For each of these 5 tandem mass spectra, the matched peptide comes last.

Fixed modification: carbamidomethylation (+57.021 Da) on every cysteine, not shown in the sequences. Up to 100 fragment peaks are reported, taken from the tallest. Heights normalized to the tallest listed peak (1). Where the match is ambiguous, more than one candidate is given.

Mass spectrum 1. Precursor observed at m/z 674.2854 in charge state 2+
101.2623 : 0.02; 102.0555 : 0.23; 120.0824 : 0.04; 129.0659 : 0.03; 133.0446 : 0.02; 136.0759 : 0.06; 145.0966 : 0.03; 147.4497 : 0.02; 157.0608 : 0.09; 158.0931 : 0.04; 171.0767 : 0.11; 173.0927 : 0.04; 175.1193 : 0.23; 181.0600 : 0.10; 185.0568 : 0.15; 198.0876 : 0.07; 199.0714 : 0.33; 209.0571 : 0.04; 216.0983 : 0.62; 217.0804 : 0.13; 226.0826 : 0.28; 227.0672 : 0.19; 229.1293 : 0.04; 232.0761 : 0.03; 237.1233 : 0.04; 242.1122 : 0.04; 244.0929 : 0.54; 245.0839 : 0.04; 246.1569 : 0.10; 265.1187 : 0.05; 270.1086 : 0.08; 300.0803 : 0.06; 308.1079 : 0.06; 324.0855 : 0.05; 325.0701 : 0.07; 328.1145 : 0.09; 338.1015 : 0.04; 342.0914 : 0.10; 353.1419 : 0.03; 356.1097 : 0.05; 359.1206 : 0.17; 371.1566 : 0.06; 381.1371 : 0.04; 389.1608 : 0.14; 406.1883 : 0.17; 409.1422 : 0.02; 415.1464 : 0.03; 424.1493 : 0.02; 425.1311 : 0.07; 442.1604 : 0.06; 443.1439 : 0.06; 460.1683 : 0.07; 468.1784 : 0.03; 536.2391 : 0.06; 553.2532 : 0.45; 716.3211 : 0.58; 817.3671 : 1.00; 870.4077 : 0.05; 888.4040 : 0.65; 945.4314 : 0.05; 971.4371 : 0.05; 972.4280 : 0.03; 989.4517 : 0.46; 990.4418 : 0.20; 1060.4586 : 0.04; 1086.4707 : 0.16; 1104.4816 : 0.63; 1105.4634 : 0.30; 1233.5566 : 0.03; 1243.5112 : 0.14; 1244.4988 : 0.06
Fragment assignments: 175.12 y1+ +R, 246.16 y2+ +A, 406.19 y3+ +C, 553.25 y4+ +F, 716.32 y5+ +Y, 817.37 y6+ +T, 888.40 y7+ +A, 989.45 y8+ +T, 1104.48 y9+ +D, 244.09 b2+ +NE, 359.12 b3+ +D, 460.17 b4+ +T, 158.09 y1-NH3+, 229.13 y2-NH3+, 389.16 y3-NH3+, 971.44 y8-H2O+, 972.43 y8-NH3+, 1086.47 y9-H2O+, 226.08 b2-H2O+, 227.07 b2-NH3+, 342.09 b3-NH3+, 442.16 b4-H2O+, 443.14 b4-NH3+, 216.10 a2+, 145.10 TA-CO internal, 173.09 TA internal, 199.07 DT-H2O internal, 217.08 DT internal, 232.08 CA internal, 237.12 TY-CO internal, 265.12 TY internal, 308.11 FC internal, 102.06 imm(E), 120.08 imm(F), 133.04 imm(C(cam)), 136.08 imm(Y)
Plausible peptides:
1. NEDTATYFCAR (prob. 0.99)

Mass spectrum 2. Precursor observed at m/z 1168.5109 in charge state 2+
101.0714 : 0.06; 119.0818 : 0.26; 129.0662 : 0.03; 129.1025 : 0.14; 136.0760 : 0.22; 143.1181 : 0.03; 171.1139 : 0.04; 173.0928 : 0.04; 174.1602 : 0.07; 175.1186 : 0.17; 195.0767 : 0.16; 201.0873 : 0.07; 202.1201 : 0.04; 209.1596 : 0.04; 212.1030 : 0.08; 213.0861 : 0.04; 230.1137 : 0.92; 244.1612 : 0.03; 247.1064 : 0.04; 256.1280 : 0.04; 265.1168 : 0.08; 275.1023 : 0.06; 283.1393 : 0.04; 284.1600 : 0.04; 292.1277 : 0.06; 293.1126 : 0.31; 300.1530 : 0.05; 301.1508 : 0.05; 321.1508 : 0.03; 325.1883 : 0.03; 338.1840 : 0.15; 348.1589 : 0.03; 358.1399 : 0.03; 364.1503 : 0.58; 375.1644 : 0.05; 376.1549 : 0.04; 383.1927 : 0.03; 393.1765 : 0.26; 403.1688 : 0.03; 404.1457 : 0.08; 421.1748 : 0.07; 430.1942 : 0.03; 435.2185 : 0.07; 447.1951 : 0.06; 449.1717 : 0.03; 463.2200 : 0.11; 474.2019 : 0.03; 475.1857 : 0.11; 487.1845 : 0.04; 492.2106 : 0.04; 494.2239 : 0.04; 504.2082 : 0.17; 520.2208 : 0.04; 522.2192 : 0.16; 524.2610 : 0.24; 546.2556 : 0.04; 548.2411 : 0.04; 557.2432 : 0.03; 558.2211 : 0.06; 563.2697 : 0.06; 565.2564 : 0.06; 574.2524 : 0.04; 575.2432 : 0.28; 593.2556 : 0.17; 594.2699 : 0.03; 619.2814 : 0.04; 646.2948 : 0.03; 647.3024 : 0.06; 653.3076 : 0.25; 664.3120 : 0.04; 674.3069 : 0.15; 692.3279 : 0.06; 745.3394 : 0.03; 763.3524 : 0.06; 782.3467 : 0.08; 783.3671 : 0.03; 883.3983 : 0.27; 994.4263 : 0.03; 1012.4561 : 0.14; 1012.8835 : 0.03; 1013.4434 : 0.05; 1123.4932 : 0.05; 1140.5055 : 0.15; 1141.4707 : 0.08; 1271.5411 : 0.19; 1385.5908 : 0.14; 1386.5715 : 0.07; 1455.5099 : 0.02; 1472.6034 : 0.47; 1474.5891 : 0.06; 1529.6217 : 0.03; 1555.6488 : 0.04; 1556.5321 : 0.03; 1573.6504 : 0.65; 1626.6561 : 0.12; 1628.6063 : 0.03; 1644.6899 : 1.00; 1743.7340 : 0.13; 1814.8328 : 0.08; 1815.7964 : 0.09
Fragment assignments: 175.12 y1+ +R, 338.18 y2+ +Y, 524.26 y3+ +W, 653.31 y4+ +E, 782.35 y5+ +E, 883.40 y6+ +T, 1012.46 y7+ +E, 1140.51 y8+ +Q, 1271.54 y9+ +M, 1385.59 y10+ +N, 1472.60 y11+ +S, 1573.65 y12+ +T, 1644.69 y13+ +A, 1743.73 y14+ +V, 1814.83 y15+ +A, 230.11 b2+ +TQ, 393.18 b3+ +Y, 522.22 b4+ +E, 593.26 b5+ +A, 692.33 b6+ +V, 763.35 b7+ +A, 321.15 y2-NH3+, 994.43 y7-H2O+, 1555.65 y12-H2O+, 1626.66 y13-H2O+, 212.10 b2-H2O+, 213.09 b2-NH3+, 375.16 b3-H2O+, 376.15 b3-NH3+, 504.21 b4-H2O+, 575.24 b5-H2O+, 674.31 b6-H2O+, 745.34 b7-H2O+, 202.12 a2+, 494.22 a4+, 143.12 AV-CO internal, 171.11 AV internal, 173.09 AT internal, 201.09 EA internal, 265.12 YE-CO internal, 275.10 YE-H2O internal, 292.13 QY internal, 293.11 YE internal, 300.15 EAV internal, 364.15 YEA internal, 421.17 QYE internal, 463.22 YEAV internal, 492.21 QYEA internal, 101.07 imm(Q), 136.08 imm(Y)
Plausible peptides:
1. TQYEAVATSNMQETEEWYR (prob. 0.99)

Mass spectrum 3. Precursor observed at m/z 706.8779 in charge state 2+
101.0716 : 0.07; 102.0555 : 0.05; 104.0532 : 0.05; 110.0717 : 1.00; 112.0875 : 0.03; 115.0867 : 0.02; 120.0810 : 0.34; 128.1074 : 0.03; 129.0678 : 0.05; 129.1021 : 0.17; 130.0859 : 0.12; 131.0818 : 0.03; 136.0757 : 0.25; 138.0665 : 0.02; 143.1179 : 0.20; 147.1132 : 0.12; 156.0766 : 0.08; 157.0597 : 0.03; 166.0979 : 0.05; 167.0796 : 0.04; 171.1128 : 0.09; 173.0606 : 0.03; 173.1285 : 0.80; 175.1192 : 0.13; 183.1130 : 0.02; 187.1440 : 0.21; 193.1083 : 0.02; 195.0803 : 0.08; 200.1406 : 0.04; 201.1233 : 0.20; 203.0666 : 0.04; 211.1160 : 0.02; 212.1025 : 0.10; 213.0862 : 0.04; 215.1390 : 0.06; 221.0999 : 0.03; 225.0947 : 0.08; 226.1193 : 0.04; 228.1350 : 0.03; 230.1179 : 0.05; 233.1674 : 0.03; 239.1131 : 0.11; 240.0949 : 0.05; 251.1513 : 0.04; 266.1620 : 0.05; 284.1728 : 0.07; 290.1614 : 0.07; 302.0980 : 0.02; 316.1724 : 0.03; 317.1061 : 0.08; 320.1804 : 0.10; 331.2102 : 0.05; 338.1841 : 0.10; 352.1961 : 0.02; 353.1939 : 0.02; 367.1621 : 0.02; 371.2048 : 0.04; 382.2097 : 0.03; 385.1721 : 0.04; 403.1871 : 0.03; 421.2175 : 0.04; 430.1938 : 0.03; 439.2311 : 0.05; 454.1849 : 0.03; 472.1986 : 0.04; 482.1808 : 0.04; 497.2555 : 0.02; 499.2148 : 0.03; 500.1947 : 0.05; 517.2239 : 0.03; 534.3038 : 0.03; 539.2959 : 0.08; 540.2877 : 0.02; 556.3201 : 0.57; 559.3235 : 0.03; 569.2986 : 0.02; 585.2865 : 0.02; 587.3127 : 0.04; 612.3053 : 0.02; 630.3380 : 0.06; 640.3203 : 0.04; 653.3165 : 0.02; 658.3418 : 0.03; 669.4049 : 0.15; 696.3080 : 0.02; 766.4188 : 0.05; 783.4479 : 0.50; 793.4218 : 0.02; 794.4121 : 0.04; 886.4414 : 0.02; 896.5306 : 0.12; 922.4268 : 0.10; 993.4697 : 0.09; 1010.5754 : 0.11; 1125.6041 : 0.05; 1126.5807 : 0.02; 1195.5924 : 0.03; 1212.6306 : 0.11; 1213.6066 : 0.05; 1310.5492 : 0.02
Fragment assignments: 175.12 y1+ +R, 331.21 y3+ +GV, 556.32 y5+ +PQ, 669.40 y6+ +L, 783.45 y7+ +N, 896.53 y8+ +I, 1010.58 y9+ +N, 1125.60 y10+ +D, 1212.63 y11+ +S, 201.12 b2+ +SL, 403.19 b4+ +SD, 517.22 b5+ +N, 539.30 y5-NH3+, 766.42 y7-NH3+, 183.11 b2-H2O+, 385.17 b4-H2O+, 499.21 b5-H2O+, 500.19 b5-NH3+, 612.31 b6-H2O+, 173.13 a2+, 382.21 PQGV internal, 430.19 LSDN internal, 101.07 imm(Q), 112.09 imm(R-NH3)
Plausible peptides:
1. SLSDNINLPQGVR (prob. 0.99)

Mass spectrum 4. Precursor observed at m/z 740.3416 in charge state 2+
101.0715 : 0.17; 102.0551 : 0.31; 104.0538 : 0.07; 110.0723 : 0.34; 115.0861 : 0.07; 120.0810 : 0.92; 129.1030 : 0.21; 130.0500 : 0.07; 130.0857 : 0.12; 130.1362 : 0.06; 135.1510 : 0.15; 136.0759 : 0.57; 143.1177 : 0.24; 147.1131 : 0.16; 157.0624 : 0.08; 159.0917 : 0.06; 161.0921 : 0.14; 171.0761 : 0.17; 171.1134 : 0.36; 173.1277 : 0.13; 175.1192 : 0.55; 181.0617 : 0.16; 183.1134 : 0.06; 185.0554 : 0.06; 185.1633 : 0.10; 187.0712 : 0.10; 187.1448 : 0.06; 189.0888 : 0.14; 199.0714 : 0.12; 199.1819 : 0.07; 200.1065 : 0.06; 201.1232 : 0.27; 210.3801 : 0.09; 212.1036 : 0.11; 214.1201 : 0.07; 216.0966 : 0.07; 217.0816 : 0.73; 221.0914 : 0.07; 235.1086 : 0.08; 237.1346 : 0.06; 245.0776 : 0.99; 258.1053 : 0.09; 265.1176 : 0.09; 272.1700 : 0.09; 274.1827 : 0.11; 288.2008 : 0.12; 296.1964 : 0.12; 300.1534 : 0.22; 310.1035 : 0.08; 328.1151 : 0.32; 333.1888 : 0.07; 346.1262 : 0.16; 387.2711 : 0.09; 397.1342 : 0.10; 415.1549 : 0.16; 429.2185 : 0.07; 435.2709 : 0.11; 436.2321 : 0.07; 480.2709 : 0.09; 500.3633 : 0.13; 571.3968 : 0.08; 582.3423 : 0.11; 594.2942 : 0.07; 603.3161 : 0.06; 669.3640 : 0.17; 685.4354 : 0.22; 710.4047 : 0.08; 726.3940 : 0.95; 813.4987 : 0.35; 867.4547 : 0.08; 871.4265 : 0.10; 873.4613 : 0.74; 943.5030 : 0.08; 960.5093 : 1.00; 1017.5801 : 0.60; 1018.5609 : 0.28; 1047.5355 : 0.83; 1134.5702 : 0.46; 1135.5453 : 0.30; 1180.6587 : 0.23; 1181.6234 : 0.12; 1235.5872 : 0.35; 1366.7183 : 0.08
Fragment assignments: 175.12 y1+ +R, 288.20 y2+ +L, 435.27 y3+ +F, 582.34 y4+ +F, 669.36 y5+ +S, 726.39 y6+ +G, 873.46 y7+ +F, 960.51 y8+ +S, 1047.54 y9+ +S, 1134.57 y10+ +S, 1235.59 y11+ +T, 245.08 b2+ +DE, 346.13 b3+ +T, 328.12 b3-H2O+, 217.08 a2+, 161.09 TS-CO internal, 171.08 TS-H2O internal, 189.09 TS internal, 235.11 SF internal, 102.06 imm(E), 120.08 imm(F)
Plausible peptides:
1. DETSSSFGSFFLR (prob. 0.99)

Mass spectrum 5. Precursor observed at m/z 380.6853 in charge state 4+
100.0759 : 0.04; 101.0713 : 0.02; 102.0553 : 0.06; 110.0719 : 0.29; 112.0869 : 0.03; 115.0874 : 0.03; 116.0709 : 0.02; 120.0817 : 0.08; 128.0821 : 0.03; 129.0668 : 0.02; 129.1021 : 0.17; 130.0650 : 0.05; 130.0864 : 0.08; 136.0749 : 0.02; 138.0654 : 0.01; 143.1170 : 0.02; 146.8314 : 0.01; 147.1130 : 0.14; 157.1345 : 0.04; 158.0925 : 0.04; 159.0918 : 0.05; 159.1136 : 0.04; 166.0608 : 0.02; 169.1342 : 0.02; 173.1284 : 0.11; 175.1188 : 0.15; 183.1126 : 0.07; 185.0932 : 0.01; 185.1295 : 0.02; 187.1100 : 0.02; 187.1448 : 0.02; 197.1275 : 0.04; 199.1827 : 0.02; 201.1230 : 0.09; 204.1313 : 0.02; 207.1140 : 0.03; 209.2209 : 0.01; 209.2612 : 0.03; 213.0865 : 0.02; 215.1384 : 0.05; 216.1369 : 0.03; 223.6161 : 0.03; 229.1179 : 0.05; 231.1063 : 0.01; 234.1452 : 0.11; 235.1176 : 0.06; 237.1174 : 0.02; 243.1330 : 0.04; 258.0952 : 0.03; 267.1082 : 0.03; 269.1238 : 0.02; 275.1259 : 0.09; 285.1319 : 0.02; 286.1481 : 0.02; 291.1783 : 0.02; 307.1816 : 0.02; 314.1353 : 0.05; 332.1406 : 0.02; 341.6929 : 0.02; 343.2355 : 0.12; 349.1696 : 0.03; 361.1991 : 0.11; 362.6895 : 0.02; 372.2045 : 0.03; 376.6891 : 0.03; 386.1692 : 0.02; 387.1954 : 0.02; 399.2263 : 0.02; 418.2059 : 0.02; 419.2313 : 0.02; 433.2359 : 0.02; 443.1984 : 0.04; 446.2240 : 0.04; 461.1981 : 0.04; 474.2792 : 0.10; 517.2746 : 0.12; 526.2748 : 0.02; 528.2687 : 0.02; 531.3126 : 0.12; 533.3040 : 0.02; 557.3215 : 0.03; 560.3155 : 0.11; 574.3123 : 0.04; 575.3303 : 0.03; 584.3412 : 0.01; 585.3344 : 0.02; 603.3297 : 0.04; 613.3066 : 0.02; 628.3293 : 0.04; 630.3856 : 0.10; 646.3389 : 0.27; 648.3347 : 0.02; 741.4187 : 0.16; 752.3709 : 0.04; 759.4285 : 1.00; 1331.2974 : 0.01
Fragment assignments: 147.11 y1+ +K, 234.15 y2+ +S, 349.17 y3+ +D, 446.22 y4+ +P, 223.62 y4++, 275.13 b2+ +HH, 138.07 b2++, 461.20 b3+ +W, 231.11 b3++, 129.10 y1-H2O+, 130.09 y1-NH3+, 216.14 y2-H2O+, 332.14 y3-NH3+, 443.20 b3-H2O+, 102.06 imm(E), 110.07 imm(H), 159.09 imm(W)
Plausible peptides:
1. HHWLPHEHPDSK (prob. 0.99)

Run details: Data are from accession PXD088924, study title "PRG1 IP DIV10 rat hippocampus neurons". The sample under study is from Rattus norvegicus. The protease used was trypsin. Spectrometer: Q Exactive HF-X. Fragment peaks have been charge-reduced to 1+ wherever their charge could be determined.